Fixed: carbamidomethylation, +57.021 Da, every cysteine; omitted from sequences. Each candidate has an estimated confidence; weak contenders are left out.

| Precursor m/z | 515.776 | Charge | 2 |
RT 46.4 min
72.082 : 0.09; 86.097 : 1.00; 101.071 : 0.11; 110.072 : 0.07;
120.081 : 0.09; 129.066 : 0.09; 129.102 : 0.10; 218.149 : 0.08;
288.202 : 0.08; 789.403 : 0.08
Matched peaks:
- 218.149: y(2)+ +AK
- 789.403: y(7)+
- 129.066: b(2)+ +GA
- 129.102: y(1)-H2O+
- 101.071: a(2)+
- 86.097: imm(L/I)
Putative peptide: GALDDLLDAK [very likely, 90%]
PTMs: none; Bond coverage: 3 of 9; From protein: Triphosphate tunnel metalloenzyme family protein (CCNA_03637, A0A0H3CDM4); Location: 497-506; Species: Caulobacter vibrioides; Measured neutral mass: 1029.537 Da

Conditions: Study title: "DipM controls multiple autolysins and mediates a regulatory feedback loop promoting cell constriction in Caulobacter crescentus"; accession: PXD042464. Species sampled: Caulobacter vibrioides. enzyme=trypsin. Spectra were acquired by HCD fragmentation; the instrument was Q Exactive Plus.